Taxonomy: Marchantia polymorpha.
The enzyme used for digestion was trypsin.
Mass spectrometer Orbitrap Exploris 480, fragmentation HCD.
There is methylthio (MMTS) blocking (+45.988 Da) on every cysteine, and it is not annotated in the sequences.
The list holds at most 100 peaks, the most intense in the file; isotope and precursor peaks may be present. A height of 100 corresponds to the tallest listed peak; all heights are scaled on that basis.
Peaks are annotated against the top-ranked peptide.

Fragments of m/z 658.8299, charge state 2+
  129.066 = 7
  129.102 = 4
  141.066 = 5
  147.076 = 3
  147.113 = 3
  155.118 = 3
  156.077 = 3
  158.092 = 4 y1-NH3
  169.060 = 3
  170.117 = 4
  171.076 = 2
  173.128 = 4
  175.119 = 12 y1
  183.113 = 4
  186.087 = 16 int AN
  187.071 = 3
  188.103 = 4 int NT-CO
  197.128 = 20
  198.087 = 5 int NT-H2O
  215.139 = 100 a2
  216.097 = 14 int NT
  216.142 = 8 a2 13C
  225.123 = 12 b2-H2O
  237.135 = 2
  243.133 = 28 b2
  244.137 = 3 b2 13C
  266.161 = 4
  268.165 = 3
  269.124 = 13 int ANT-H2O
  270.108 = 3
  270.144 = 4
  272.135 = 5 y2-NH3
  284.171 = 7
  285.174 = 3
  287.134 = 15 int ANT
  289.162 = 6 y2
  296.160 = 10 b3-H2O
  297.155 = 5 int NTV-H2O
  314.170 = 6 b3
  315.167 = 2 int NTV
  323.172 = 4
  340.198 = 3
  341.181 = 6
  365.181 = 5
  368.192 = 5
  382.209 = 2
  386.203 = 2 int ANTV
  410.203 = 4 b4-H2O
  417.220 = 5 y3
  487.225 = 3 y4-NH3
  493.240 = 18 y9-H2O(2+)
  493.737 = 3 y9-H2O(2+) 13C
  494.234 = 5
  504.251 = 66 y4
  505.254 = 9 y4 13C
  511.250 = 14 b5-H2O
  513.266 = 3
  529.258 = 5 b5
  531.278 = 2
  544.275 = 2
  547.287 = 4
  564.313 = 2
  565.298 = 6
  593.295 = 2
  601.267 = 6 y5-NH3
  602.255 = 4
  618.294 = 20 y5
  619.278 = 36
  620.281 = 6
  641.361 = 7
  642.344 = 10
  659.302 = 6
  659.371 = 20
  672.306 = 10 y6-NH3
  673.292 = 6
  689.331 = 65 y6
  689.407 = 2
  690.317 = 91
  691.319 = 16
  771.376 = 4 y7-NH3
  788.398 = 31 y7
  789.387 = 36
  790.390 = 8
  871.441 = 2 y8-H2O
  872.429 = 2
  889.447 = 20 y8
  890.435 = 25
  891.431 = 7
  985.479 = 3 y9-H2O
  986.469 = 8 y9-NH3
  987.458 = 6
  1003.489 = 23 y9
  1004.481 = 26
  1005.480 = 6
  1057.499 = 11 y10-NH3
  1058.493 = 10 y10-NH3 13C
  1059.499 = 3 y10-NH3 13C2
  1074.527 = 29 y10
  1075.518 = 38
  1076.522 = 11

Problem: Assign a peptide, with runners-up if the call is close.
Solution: EIANTVANSQNR
Certainty: 99%

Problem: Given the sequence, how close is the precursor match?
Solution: The expected m/z is 658.8313, making the error -2.1 ppm.

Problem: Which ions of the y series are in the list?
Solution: y1, y2, y3, y4, y5, y6, y7, y8, y9 and y10.

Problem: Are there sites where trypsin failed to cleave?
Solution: There are none.

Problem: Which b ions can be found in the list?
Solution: b2, b3 and b5.